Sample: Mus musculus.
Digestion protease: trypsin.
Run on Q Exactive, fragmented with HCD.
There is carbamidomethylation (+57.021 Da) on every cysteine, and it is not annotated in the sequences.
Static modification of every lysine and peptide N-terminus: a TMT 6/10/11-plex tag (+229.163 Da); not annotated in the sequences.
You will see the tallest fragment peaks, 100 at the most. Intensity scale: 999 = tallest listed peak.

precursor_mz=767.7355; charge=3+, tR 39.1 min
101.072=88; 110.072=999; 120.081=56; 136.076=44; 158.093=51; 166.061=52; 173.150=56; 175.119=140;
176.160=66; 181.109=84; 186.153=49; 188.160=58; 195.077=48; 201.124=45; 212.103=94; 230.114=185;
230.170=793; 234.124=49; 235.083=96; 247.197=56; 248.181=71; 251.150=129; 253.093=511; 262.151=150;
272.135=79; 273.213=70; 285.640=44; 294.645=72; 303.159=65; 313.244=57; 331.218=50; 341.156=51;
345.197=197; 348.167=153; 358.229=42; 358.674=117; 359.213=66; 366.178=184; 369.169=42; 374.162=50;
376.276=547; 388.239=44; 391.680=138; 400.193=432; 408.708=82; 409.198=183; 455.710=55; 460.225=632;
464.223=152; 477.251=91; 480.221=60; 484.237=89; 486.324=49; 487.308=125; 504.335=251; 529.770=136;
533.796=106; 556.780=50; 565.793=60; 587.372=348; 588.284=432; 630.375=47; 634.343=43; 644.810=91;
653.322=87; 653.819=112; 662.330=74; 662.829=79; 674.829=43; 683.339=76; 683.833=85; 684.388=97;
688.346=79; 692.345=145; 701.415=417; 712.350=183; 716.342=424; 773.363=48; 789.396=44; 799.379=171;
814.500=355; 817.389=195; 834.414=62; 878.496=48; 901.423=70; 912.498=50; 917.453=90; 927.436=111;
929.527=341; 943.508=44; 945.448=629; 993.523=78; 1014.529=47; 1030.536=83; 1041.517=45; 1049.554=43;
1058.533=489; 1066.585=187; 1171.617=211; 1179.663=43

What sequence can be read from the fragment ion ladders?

The 3+ precursor at m/z 767.7355 corresponds to a neutral mass of 2300.185 Da.

The y-ion series, read from the C-terminus, with a start of 19.018 (water plus a proton):
y1 376.276: +357.258 = K(+229.16)
y2 504.335: +128.059 = Q
y? 878.496: +374.161 = a gap, left open
y? 993.523: +115.027 = D
From: last y ion; to: whole peptide (MH+); difference: 1307.67 = a gap, left open

Here is the b series, read from the N-terminus and starting from a proton (1.007):
b1 345.197: +344.190 = D with the terminal +229.16
b2 460.225: +115.028 = D
b3 588.284: +128.059 = Q
b4 716.342: +128.058 = Q
b5 817.389: +101.047 = T
b6 945.448: +128.059 = Q
b7 1058.533: +113.085 = L/I
b8 1171.617: +113.084 = L/I

From b 1171.617, y 993.523 and the neutral mass: 137.06 = H

What the steps support is DDQQTQLLHD[gap 374.161]QK; they leave the rest open. L is written for L/I.

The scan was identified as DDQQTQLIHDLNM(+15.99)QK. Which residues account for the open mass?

The gap of 374.161 is LNM(+15.99), calculated 374.162.
The whole peptide comes to 2300.184 Da, against 2300.185 measured.

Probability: 0.99
What each peak is:
101.072,imm Q
110.072,imm H
230.170,tag ion
345.197,b1
366.178,internal IHD
376.276,y1
460.225,b2
480.221,internal HDLN
486.324,y2-18
487.308,y2-17
504.335,y2
533.796,y7-64^2+
565.793,y7^2+
587.372,y3-64
588.284,b3
634.343,y3-17
688.346,a4
701.415,y4-64
712.350,b10^2+
716.342,b4
789.396,a5
799.379,b5-18
814.500,y5-64
817.389,b5
878.496,y5
917.453,a6
927.436,b6-18
929.527,y6-64
945.448,b6
993.523,y6
1030.536,a7
1058.533,b7
1066.585,y7-64
1171.617,b8
1179.663,y8-64